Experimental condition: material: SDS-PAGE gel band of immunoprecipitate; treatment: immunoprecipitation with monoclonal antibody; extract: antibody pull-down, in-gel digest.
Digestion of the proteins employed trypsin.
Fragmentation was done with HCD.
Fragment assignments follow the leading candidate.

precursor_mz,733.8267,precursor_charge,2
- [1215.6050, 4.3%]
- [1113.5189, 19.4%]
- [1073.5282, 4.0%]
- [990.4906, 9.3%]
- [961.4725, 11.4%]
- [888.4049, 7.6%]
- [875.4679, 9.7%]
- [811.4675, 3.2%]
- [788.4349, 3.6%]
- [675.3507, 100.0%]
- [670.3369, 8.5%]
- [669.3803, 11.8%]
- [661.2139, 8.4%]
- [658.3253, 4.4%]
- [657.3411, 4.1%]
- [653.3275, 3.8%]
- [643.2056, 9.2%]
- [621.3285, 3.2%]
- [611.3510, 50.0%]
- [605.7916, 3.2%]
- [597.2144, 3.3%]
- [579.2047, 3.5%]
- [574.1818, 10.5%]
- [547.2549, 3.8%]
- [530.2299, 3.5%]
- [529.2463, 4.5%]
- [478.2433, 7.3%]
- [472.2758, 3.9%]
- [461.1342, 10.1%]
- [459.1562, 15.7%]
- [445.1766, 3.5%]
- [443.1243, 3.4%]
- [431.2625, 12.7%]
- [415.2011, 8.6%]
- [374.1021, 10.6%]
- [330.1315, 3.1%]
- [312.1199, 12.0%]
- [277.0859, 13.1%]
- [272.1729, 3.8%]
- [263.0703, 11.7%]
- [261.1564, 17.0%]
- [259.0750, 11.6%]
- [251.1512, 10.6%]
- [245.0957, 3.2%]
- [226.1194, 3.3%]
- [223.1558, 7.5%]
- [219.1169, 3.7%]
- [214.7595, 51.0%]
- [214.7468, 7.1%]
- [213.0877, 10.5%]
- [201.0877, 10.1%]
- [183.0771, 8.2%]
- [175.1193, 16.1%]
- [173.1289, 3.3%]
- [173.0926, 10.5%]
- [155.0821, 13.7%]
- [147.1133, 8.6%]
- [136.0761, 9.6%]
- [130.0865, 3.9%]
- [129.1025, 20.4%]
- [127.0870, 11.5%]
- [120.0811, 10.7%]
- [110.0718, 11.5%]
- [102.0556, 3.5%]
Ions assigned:
147.11	y1
261.16	y2
431.26	y4
675.35	y6
788.43	y7
875.47	y8
990.49	y9
201.09	b2
330.13	b3
129.10	y1-H2O
130.09	y1-NH3
611.35	y6-CH4SO
658.33	y6-NH3
811.47	y8-CH4SO
1073.53	y10-CH4SO
183.08	b2-H2O
312.12	b3-H2O
459.16	b4-H2O
574.18	b5-H2O
661.21	b6-H2O
102.06	a1
173.09	a2
415.20	IPM[Oxidation]G internal
529.25	PM[Oxidation]GLN internal
Likeliest peptide: EAEM[Oxidation]DSIPM[Oxidation]GLNK
How sure: 99%
PTMs: oxidation on M4 and oxidation on M9 | Mass error: -2.7 ppm | Explained intensity: 49% | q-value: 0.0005 | Observed mass: 1465.639 Da